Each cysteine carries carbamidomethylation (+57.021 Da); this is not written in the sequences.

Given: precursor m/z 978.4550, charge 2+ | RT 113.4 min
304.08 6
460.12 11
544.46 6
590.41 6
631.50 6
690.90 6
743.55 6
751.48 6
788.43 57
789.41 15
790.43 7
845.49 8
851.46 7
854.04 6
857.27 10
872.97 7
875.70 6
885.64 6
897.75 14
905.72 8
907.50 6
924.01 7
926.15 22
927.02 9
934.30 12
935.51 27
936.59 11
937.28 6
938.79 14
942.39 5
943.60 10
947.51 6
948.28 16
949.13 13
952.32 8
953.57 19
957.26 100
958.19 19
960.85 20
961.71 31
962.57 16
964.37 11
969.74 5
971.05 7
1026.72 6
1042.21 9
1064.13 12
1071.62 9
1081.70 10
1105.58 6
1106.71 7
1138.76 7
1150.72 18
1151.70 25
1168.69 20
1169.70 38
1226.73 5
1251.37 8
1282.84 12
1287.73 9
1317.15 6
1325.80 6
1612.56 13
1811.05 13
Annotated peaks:
m/z 788.43: b7
m/z 935.51: y8-17
m/z 1168.69: y10
m/z 789.41: b7 M+1
m/z 934.30: y8-18
m/z 936.59: y8-17 M+1
m/z 460.12: b4
m/z 857.27: b8-18 or y15^2
m/z 1081.70: y9
m/z 952.32: y8
m/z 851.46: y7
m/z 1105.58: b10
Shortlist: {"(carb)-TVDTTNISETDFDEVVK": "40%"}
Measured neutral mass: 1954.895 Da

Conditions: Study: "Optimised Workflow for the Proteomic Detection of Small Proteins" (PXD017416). The material is from Bacillus subtilis subsp. subtilis str. 168. Recorded for this sample: strain: 168 trp+; material: cells; extract: Lys-C digest; method: LTQ Orbitrap Elite, CID. Fragmentation used: CID. Fragment masses are of low resolution, good to about 0.5 m/z.